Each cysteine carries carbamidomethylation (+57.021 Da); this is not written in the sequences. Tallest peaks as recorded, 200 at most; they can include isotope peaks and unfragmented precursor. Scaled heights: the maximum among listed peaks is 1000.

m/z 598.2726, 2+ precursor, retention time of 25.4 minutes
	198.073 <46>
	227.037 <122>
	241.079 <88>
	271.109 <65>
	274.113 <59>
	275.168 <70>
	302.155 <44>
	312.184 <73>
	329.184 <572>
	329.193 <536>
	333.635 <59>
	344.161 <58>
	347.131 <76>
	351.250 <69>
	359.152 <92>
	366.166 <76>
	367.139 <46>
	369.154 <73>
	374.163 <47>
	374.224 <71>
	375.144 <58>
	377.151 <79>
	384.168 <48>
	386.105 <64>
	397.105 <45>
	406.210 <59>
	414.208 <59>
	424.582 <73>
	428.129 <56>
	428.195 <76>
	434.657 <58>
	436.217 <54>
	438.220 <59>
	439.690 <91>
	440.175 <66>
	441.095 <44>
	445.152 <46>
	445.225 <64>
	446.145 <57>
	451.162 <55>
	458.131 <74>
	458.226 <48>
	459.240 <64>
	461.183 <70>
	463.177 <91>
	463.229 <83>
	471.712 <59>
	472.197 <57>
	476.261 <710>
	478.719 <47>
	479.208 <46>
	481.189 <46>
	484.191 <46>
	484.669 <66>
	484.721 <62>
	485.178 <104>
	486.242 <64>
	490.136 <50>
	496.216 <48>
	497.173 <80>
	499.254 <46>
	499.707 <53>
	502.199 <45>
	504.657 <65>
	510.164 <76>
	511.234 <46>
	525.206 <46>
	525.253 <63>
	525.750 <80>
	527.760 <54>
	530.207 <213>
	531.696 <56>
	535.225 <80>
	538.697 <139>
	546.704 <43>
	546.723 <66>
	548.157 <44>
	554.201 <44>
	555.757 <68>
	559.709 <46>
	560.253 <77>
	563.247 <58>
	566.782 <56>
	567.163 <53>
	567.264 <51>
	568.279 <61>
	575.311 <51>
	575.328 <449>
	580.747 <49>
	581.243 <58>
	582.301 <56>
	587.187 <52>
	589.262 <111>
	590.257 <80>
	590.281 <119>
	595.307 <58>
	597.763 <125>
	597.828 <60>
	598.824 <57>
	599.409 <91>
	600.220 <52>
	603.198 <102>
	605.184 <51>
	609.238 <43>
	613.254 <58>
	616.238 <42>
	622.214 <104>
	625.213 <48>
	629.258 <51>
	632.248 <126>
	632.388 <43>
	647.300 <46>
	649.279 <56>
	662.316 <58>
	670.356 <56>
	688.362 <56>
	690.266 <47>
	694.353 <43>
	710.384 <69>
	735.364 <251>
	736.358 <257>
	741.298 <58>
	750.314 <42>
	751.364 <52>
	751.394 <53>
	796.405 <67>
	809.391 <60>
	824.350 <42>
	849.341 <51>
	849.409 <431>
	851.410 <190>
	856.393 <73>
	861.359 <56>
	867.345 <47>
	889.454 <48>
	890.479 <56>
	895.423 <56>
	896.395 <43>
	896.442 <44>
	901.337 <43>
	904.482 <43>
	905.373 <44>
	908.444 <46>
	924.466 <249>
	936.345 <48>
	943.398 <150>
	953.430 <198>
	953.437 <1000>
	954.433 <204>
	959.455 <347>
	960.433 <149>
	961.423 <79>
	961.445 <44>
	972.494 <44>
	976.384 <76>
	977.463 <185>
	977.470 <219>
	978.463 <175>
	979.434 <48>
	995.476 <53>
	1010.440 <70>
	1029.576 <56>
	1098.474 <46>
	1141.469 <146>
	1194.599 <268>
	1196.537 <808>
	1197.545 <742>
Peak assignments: y3 +PGR at 329.193, y4 +F at 476.261, y5 +V at 575.328, y6 +C at 735.364, y7 +N at 849.409, y8 +Q at 977.463, b4 at 461.183, b7 +CVF at 867.345, y4-NH3 at 459.240, y8-NH3 at 960.433, b5-H2O at 603.198, b7-H2O at 849.341, prec-H2O(2+) at 589.262, y8-NH3 13C at 961.445, y8 13C at 978.463
Best hit: SMQNCVFPGR, 0.99
PTMs: only the fixed ones | Monoisotopic mass: 1194.5274 Da | Share of listed intensity explained: 20% | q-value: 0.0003 | Organism: Caulobacter vibrioides | Precursor neutral mass: 1194.531 Da | Order not fixed by the main ion series: S1-M2, P8-R10

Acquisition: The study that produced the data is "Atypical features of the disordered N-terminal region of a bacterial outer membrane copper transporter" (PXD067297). Material from Caulobacter vibrioides NA1000 was analysed. Sample details: strain: NA1000; medium: PYE. Protease for the digest: trypsin. Instrument | timsTOF Pro.